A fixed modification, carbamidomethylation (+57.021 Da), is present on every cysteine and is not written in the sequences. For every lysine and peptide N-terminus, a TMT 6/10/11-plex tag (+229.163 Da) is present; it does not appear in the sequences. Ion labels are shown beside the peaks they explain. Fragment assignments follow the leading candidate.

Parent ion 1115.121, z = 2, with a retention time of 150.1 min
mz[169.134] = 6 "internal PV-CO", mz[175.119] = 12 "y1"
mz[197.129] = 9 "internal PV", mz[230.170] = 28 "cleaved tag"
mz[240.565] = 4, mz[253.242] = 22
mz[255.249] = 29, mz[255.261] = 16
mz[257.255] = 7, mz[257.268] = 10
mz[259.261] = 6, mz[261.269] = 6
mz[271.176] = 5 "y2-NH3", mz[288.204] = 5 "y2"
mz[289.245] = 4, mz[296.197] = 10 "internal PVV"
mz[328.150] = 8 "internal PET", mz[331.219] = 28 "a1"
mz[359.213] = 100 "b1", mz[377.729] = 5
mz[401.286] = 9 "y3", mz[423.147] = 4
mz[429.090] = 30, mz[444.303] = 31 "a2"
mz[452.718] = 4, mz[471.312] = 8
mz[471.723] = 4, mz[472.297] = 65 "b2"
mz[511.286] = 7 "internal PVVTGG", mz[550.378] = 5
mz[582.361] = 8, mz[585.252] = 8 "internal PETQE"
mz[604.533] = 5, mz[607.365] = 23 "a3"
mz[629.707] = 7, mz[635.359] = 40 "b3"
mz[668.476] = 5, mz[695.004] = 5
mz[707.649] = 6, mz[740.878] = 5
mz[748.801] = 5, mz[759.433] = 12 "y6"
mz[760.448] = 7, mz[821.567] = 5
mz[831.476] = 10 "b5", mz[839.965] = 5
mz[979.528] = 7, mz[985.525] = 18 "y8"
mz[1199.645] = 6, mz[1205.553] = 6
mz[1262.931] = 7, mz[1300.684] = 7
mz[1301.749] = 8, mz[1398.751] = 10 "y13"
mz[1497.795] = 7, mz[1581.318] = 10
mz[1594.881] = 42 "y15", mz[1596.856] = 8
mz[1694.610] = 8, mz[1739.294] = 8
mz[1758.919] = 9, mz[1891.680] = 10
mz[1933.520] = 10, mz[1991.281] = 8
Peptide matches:
1) ELYPVVTGGVPETQELLR (99%)
Modifications: only the fixed ones | Monoisotopic mass: 2228.2255 Da | Matched intensity: 58% | Backbone bonds with an ion: 9 of 17 | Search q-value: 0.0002 | Precursor neutral mass: 2228.227 Da | Order taken from the database: P4-V5, V6-V10, P11-E12, T13-E15

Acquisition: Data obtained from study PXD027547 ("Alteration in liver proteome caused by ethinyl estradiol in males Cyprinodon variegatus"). Material from Cyprinodon variegatus was analysed. Recorded for this sample: run type: fraction series; material: liver; sex: male; TMT mix: 5 ethinyl estradiol 100 ng/L pools and 5 solvent control (DMSO) pools; time: 7 days exposure. Cleavage enzyme: trypsin. Spectra from LTQ Orbitrap Elite.